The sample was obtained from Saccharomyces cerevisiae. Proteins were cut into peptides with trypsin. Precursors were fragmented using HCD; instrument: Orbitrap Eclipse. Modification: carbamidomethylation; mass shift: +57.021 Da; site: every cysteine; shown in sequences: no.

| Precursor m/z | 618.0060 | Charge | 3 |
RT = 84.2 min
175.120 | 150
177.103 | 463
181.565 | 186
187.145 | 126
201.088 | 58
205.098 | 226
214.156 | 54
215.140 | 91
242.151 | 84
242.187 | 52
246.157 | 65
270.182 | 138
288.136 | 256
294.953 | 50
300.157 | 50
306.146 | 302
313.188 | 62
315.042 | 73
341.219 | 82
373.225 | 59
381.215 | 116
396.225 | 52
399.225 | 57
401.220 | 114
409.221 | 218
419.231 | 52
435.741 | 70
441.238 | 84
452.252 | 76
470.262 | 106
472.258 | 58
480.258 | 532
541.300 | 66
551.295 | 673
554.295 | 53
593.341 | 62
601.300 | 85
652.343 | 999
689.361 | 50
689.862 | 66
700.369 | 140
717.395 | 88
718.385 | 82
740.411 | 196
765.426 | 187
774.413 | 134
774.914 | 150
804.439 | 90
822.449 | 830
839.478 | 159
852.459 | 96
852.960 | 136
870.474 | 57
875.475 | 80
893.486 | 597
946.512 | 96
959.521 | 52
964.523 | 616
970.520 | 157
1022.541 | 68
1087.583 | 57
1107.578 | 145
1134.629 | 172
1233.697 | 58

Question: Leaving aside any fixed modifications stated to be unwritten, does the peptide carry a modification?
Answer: Yes, specifically acetylation on K8.

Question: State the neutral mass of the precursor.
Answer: 1850.996 Da, i.e. (m/z − 1.00728) × 3.

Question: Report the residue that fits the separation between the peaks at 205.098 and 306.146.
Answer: The gap amounts to 101.048; the matching residue is threonine (T) at residue mass 101.048.

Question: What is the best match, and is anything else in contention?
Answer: GFTLAEVK[Acetyl]AAGLTAAYAR
Reliability: almost certain

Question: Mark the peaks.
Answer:
y1 175.120
y2 246.157
y3 409.221
y4 480.258
y5 551.295
y6 652.343
y7 765.426
y8 822.449
y9 893.486
y10 964.523
y11 1134.629
y12 1233.697
y14(2+) 717.395
b2 205.098
b3 306.146
b4 419.231
b7 718.385
b9 959.521
b11 1087.583
y8-H2O 804.439
y9-H2O 875.475
y10-H2O 946.512
b3-H2O 288.136
b4-H2O 401.220
b5-H2O 472.258
b6-H2O 601.300
b7-H2O 700.369
b8-H2O 870.474
b8-H2O(2+) 435.741
a2 177.103
TL-CO internal 187.145
AE internal 201.088
K[Acetyl]A-CO internal 214.156
TL internal 215.140
K[Acetyl]A internal 242.151
VK[Acetyl]-CO internal 242.187
VK[Acetyl] internal 270.182
AEV internal 300.157
K[Acetyl]AA internal 313.188
VK[Acetyl]A internal 341.219
EVK[Acetyl]-H2O internal 381.215
EVK[Acetyl] internal 399.225
AEVK[Acetyl] internal 470.262

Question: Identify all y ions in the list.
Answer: y1, y2, y3, y4, y5, y6, y7, y8, y9, y10, y11, y12 and y14.

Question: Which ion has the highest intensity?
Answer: The peak at m/z 652.343 is assigned to y6, which represents the last 6 residues (TAAYAR), charge 1+.

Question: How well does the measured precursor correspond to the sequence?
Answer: The computed m/z is 618.0036; the error is therefore +3.8 ppm.